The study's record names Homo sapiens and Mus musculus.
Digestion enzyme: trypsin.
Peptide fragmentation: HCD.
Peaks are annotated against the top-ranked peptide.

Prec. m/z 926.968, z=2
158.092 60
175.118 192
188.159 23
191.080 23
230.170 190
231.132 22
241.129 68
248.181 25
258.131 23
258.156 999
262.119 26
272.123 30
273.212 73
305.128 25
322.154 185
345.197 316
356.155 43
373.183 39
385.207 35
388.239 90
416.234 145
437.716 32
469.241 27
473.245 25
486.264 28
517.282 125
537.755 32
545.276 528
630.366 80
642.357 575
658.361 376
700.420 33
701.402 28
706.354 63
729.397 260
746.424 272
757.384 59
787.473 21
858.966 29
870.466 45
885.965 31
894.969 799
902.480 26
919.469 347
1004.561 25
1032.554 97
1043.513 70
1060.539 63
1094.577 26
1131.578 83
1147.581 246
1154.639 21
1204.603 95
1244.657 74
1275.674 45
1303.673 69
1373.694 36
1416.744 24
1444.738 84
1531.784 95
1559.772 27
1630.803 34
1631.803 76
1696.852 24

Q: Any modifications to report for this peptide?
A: Affirmative: a TMT 6/10/11-plex tag on the N-terminus, oxidation to kynurenine on W6 and oxidation on M13.

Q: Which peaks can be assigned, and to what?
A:
y1 +R: 175.12
y2 +M(+15.99): 322.15
y6: 706.35
b1 +(+229.16)-D: 345.20
b2 +A: 416.23
b3 +E: 545.28
b4 +L: 658.36
b5 +A: 729.40
b6 +W(+3.99): 919.47
b7 +I: 1032.55
b8 +D: 1147.58
b9 +G: 1204.60
b10 +V: 1303.67
b11 +L: 1416.74
b12 +D: 1531.78
y1-NH3: 158.09
y2-CH4SO: 258.16
y2-NH3: 305.13
y3-CH4SO: 373.18
y4-CH4SO: 486.26
y6-CH4SO: 642.36
y7-CH4SO: 757.38
y8-CH4SO: 870.47
y9-CH4SO: 1060.54
y10-CH4SO: 1131.58
y11-CH4SO: 1244.66
y13-CH4SO: 1444.74
a2: 388.24
a3: 517.28
a4: 630.37
a5: 701.40
a7: 1004.56
a10: 1275.67
parent-CH4SO++: 894.97
internal AW(+3.99): 262.12
internal DGV: 272.12
internal AELA: 385.21
intact tag: 230.17

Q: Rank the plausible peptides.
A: (+229.16)-DAELAW(+3.99)IDGVLDM(+15.99)R (90%)